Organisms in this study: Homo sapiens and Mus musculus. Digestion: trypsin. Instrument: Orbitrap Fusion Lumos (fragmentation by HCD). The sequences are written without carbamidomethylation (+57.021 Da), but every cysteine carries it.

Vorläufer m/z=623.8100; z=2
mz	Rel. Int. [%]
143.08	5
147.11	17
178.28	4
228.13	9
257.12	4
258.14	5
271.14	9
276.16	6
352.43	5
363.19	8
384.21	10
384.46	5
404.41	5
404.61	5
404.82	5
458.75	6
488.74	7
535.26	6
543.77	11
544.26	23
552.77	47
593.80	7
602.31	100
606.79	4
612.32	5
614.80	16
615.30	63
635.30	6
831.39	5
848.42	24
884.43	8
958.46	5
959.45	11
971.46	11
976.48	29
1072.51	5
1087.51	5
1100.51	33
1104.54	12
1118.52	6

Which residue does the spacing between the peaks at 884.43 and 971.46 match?
The peaks are 87.03 apart, matching serine (S) with residue mass 87.03.

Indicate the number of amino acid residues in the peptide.
11 residues long.

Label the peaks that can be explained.
147.11  y1
276.16  y2
363.19  y3
635.30  y6
848.42  y8
976.48  y9
488.74  y9²⁺
1104.54  y10
552.77  y10²⁺
143.08  b1
271.14  b2
612.32  b5
884.43  b8
971.46  b9
1100.51  b10
258.14  y2-H2O
831.39  y8-NH3
959.45  y9-NH3
1087.51  y10-NH3
543.77  y10-H2O²⁺
544.26  y10-NH3²⁺
1072.51  a10
614.80  p-H2O²⁺
615.30  p-NH3²⁺
257.12  internal QQ

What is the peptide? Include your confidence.
(+43.01)-VQQGRTGNSEK (confidence 90%)

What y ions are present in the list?
y1, y2, y3, y6, y8, y9 and y10.

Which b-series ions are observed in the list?
b1, b2, b5, b8, b9 and b10.

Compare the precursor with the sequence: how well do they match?
The expected m/z is 623.8104, making the error -0.6 ppm.

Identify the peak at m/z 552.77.
m/z: 552.77 | Ion: y10²⁺ | Description: the last 10 residues (QQGRTGNSEK), charge 2+